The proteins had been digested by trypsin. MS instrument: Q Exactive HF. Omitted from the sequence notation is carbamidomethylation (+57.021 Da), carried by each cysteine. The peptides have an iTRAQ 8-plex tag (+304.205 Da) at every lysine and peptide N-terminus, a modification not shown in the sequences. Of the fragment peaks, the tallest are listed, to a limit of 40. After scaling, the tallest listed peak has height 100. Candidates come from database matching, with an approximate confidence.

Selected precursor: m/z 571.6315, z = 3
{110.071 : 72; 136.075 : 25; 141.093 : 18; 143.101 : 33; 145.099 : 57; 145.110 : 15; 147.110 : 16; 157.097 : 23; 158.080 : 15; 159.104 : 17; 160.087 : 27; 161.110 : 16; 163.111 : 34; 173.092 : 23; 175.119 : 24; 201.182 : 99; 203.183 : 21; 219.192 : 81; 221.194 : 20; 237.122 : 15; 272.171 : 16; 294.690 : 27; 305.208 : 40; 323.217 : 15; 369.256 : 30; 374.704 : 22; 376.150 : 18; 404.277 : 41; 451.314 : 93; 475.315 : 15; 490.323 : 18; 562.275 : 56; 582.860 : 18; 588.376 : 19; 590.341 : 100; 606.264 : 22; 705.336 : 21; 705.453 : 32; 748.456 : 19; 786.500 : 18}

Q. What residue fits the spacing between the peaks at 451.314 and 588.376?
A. Observed 137.062, residue mass 137.059, matched to histidine (H).

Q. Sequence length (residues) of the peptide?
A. It has 9 residues.

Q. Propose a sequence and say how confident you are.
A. VADPYDCHK, 0.99

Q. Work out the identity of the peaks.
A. y1 (451.314) | y2 (588.376) | y2^2 (294.690) | y3^2 (374.704) | y6^2 (562.275) | b1 (404.277) | b2 (475.315) | b3 (590.341) | int(DPY) (376.150) | imm(H) (110.071) | imm(Y) (136.075) | cleaved tag (305.208)

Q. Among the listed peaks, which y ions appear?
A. y1, y2, y3 and y6.